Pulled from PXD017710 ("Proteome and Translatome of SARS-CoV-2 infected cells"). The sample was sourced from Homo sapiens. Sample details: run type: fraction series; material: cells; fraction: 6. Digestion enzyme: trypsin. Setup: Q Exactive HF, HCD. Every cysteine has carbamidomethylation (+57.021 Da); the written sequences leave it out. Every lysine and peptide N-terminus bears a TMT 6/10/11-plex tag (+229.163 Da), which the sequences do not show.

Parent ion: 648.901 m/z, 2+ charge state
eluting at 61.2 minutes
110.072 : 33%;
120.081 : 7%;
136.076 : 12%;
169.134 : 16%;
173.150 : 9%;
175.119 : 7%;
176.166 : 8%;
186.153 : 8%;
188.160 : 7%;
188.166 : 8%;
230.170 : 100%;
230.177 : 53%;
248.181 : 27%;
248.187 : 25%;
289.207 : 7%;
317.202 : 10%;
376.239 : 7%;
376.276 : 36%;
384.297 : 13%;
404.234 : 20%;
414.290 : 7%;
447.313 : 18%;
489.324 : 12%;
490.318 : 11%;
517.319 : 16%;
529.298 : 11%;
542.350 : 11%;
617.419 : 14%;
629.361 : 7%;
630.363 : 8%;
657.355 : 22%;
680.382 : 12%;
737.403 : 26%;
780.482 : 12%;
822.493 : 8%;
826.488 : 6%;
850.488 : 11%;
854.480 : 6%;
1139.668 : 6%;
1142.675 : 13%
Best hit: SSLYGIAK
Match confidence: 0.99
Other candidates: nothing close
Mods: only the fixed ones
Calculated mass: 1295.7855 Da
Share of listed intensity explained: 49%
Cleavages seen: 7 of 7
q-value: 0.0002
From protein: DENN domain-containing protein 4C (DENND4C, Q5VZ89)
Position in protein: 1183-1190
Taxon: Homo sapiens
Measured neutral mass: 1295.787 Da
Residues the ladder does not order: none
Labelled peaks: tag ion = 230.170 | y(1) = 376.276 | b(5) = 737.403 | b(2) = 404.234 | y(2) = 447.313 | b(3) = 517.319 | y(4) = 617.419 | a(3) = 489.324 | Y immonium = 136.076 | b(4) = 680.382 | y(5) = 780.482 | b(6) = 850.488 | b(1) = 317.202 | a(6) = 822.493 | a(2) = 376.239 | a(1) = 289.207